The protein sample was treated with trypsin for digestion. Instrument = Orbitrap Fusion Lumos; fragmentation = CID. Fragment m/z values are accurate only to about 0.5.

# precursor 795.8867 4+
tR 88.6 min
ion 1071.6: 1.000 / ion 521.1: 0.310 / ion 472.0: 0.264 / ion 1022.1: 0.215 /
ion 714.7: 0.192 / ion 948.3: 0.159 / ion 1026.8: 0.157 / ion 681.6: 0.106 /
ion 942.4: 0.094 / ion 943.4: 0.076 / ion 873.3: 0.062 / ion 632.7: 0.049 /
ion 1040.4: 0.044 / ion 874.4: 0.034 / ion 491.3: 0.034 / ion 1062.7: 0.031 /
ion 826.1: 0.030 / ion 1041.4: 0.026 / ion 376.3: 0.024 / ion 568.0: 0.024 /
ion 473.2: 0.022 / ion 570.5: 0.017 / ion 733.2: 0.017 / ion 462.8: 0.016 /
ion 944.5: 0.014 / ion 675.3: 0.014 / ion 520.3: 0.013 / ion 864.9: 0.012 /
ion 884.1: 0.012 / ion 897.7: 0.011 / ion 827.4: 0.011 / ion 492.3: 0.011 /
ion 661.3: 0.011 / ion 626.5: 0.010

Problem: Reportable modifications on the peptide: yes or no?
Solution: Yep: a TMT 6/10/11-plex tag on the N-terminus, a TMT 6/10/11-plex tag on K2, phosphorylation on S4, phosphorylation on S17 and a TMT 6/10/11-plex tag on K22.

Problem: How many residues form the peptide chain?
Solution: 22 amino acid residues.

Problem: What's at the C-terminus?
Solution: K (lysine).

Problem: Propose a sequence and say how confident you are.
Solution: [TMT6plex]-VK[TMT6plex]AS[Phospho]PITNDGEDEFVPS[Phospho]DGLDK[TMT6plex] - 0.95

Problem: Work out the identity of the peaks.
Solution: y1 376.3 | y7-H3PO4(2+) 472.0 | y2 491.3 | y2+i 492.3 | y7(2+) or y8-H3PO4(2+) 521.1 | b6(2+) 568.0 | b11(2+) 826.1 | y7-H3PO4 942.4 | b13(2+) 948.3 | y7 1040.4 | y7+i 1041.4

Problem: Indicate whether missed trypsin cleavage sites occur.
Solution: Missed cleavages: 1; C-terminal to K2.

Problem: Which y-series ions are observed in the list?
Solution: y1, y2 and y7.

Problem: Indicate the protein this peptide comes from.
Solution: DNA topoisomerase 2-beta (TOP2B, Q02880), residues 1397 to 1418.

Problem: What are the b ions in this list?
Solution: b6, b11 and b13.